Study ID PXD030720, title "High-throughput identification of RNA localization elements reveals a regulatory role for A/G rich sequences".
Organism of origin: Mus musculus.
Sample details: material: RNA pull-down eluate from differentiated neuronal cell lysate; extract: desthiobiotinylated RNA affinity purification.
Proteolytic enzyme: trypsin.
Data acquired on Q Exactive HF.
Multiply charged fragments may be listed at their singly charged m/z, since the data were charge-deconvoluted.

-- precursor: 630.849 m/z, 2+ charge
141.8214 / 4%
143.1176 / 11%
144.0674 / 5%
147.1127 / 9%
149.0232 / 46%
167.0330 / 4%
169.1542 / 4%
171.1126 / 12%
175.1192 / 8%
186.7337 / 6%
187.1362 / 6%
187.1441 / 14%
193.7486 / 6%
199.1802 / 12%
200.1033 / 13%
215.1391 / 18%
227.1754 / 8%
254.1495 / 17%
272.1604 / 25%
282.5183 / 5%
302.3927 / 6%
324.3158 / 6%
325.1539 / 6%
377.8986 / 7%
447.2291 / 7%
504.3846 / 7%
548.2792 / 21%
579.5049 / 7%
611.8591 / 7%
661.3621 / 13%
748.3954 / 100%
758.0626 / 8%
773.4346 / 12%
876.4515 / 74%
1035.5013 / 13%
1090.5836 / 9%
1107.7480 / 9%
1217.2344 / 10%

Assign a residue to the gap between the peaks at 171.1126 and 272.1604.
A gap of 101.0478 fits threonine (T), residue mass 101.0477.

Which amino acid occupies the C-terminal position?
R = arginine.

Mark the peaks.
m/z 175.1192: y1
m/z 447.2291: y4
m/z 548.2792: y5
m/z 661.3621: y6
m/z 748.3954: y7
m/z 876.4515: y8
m/z 1090.5836: y10
m/z 171.1126: b2
m/z 272.1604: b3
m/z 254.1495: b3-18
m/z 143.1176: a2
m/z 187.1441: int IT-28
m/z 215.1391: int IT

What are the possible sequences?
  GITLQSITGSQR	almost certain